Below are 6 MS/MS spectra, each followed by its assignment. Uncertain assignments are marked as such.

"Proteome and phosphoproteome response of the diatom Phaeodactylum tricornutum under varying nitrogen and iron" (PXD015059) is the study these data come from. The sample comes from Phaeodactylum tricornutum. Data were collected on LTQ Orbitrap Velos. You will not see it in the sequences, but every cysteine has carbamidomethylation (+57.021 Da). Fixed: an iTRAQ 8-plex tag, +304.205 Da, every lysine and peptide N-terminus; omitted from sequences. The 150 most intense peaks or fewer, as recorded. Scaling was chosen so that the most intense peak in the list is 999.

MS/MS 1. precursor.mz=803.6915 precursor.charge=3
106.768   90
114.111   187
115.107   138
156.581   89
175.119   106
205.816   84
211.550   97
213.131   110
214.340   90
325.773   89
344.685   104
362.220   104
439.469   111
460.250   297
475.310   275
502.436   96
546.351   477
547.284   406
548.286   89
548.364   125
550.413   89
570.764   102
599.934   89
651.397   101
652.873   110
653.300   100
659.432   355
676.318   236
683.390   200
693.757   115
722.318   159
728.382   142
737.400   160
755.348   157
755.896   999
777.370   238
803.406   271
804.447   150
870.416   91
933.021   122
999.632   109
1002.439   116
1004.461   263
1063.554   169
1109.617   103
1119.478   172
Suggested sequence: GLALSSDDEDGS(+79.97)TTESPTSR
Match probability: 0.55
Also possible: GLALSSDDEDGST(+79.97)TESPTSR 0.40
The peaks do not settle the modification site.
Assignments (best match): reporter (114.111) | reporter (115.107) | y1 (175.119) | y4 (460.250) | b2 (475.310) | b3 (546.351) | y5 (547.284) | y5 13C (548.286) | b4 (659.432) | y6 (676.318) | y7 (777.370) | y10-98 (1004.461) | b8 (1063.554) | y11-98 (1119.478)

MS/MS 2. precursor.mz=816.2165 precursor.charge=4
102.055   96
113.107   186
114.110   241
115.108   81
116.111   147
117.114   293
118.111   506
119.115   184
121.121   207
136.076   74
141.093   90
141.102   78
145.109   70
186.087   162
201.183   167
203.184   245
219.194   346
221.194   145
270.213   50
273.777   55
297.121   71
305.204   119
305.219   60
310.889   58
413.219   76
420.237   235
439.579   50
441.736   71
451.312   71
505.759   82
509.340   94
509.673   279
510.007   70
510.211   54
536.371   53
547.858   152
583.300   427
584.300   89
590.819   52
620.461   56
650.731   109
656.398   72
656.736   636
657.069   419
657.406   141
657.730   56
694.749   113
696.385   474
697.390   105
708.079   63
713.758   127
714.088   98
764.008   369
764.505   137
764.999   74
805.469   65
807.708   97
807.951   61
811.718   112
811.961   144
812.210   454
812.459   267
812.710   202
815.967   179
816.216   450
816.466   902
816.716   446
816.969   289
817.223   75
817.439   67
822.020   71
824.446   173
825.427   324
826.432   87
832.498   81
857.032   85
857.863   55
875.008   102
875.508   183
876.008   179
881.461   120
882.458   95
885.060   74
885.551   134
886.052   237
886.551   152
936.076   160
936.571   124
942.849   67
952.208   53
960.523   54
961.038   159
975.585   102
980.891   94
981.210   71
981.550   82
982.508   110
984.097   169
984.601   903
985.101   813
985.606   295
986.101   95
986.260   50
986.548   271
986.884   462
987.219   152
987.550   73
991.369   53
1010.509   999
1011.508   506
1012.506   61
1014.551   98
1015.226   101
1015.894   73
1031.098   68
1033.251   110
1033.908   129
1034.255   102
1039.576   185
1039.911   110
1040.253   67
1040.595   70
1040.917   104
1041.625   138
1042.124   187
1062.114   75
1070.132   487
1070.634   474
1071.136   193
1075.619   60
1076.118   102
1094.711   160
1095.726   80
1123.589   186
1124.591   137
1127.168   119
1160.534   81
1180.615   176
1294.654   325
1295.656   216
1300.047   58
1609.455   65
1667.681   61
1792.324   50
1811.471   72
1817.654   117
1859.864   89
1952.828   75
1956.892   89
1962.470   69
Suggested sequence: DYLQGQ(+0.98)IGNPTGADKPNKK
Match probability: 0.50
Also possible: DYLQ(+0.98)GQIGNPTGADKPNKK 0.40
Assignments (best match): reporter (113.107) | reporter (114.110) | reporter (115.108) | reporter (116.111) | reporter (117.114) | reporter (118.111) | reporter (119.115) | reporter (121.121) | immonium Y (136.076) | internal QG (186.087) | b1 (420.237) | y1 (451.312) | y5^3 (509.673) | y5^3 13C (510.007) | y4^2 (547.858) | b2 (583.300) | b2 13C (584.300) | y10^3 (656.736) | y10^3 13C (657.069) | y10^3 13C2 (657.406) | y10^3 13C3 (657.730) | y11^3 (694.749) | b3 (696.385) | b3 13C (697.390) | y12^3 (713.758) | y12^3 13C (714.088) | y5^2 (764.008) | y5^2 13C (764.505) | y5^2 13C2 (764.999) | prec-18^4 (811.718) | prec-17^4 (811.961) | prec-17^4 13C (812.210) | prec-17^4 13C2 (812.459) | prec-17^4 13C3 (812.710) | prec^4 (816.216) | prec^4 13C (816.466) | prec^4 13C2 (816.716) | prec^4 13C3 (816.969) | b4 (824.446) | y7^2 (857.032) | b5 (881.461) | b5 13C (882.458) | y8^2 (885.551) | y8^2 13C (886.052) | y8^2 13C2 (886.551) | y9^2 (936.076) | y9^2 13C (936.571) | y10-18^2 (975.585) | a6 (982.508) | y10^2 (984.601) | y10^2 13C (985.101) | y10^2 13C2 (985.606) | y10^2 13C3 (986.101) | b6 (1010.509) | b6 13C (1011.508) | b6 13C2 (1012.506) | y11^2 (1041.625) | y11^2 13C (1042.124) | y12^2 (1070.132) | y12^2 13C (1070.634) | y12^2 13C2 (1071.136) | y4 (1094.711) | y4 13C (1095.726) | b7 (1123.589) | b7 13C (1124.591) | b8 (1180.615) | b9 (1294.654) | b9 13C (1295.656)

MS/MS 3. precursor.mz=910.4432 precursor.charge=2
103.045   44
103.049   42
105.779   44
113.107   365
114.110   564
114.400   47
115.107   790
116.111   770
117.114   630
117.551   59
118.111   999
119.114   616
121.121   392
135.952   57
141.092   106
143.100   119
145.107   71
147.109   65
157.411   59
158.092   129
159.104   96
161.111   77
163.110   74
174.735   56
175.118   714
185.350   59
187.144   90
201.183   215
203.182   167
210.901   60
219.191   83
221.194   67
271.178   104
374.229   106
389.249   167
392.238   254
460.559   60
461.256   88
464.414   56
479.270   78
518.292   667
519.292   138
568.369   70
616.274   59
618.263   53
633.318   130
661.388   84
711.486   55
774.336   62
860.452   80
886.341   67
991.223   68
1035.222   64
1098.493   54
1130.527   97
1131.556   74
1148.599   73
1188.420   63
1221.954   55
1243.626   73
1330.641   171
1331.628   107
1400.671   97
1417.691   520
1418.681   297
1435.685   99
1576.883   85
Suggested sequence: SSLS(+79.97)SNNLDETIR
Match probability: 0.50
Also possible: SSLSS(+79.97)NNLDETIR 0.45
The peaks do not settle the modification site.
Assignments (best match): reporter (113.107) | reporter (114.110) | reporter (115.107) | reporter (116.111) | reporter (117.114) | reporter (118.111) | reporter (119.114) | reporter (121.121) | y1-17 (158.092) | y1 (175.118) | y2-17 (271.178) | y3 (389.249) | y4 (518.292) | y4 13C (519.292) | y5 (633.318) | y7 (860.452) | y11-98 (1243.626)

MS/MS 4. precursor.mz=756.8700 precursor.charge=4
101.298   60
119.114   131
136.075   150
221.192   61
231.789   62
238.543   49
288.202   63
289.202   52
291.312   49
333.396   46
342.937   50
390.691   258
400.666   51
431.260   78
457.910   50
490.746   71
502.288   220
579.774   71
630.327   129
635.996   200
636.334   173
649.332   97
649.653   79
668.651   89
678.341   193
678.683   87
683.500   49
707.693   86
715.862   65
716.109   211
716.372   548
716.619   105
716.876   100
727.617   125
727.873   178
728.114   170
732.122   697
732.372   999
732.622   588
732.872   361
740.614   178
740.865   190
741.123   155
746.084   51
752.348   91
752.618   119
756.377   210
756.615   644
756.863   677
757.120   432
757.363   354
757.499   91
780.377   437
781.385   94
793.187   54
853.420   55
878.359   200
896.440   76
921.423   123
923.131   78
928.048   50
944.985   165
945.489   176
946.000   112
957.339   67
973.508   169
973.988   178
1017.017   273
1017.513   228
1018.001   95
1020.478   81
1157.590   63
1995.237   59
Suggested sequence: not identified

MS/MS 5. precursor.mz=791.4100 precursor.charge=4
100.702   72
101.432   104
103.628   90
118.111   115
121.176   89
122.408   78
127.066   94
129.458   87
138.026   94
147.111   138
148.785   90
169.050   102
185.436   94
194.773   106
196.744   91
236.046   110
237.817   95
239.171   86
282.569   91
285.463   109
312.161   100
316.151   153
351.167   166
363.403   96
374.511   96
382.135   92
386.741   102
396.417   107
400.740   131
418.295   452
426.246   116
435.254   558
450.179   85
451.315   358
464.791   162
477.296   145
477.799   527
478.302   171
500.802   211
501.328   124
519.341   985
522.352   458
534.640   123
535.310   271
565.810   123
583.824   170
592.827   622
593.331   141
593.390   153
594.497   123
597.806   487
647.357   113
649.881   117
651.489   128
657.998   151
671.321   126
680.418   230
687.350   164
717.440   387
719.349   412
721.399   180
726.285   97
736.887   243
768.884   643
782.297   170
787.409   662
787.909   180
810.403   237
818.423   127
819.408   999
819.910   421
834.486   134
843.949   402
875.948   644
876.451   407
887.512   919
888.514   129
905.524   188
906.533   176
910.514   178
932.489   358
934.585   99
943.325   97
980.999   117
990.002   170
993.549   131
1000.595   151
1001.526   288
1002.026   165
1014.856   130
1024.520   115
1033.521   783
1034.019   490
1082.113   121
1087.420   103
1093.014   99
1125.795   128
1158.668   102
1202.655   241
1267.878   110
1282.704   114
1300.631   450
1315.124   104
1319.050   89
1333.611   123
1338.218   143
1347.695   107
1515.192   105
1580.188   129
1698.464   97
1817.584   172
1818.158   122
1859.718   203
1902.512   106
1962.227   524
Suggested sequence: no confident match

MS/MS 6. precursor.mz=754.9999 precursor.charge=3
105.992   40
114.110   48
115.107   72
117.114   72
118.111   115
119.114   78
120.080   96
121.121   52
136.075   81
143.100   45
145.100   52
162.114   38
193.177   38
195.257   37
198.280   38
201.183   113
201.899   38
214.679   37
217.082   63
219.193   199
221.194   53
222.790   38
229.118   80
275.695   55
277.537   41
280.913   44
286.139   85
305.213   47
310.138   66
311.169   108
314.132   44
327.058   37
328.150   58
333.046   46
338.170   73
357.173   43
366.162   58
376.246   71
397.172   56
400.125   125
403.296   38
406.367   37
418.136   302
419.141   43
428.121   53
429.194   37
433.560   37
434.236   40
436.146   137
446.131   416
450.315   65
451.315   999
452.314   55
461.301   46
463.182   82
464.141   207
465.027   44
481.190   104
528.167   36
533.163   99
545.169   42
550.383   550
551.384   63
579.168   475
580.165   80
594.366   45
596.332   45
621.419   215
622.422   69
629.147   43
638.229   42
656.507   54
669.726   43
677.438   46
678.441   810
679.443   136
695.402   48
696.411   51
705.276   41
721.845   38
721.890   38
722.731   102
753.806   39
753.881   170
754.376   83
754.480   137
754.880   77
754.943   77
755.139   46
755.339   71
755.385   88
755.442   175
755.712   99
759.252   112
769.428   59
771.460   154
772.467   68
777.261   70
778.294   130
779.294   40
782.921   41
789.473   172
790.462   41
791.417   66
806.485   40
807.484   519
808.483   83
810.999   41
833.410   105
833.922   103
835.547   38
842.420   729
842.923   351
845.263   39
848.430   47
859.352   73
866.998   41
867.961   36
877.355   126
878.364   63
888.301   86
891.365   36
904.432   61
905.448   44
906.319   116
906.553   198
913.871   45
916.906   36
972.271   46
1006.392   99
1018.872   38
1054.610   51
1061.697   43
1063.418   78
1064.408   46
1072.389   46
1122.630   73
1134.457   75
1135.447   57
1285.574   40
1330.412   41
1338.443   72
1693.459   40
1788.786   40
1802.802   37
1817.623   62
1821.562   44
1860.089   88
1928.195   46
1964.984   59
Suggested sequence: unidentified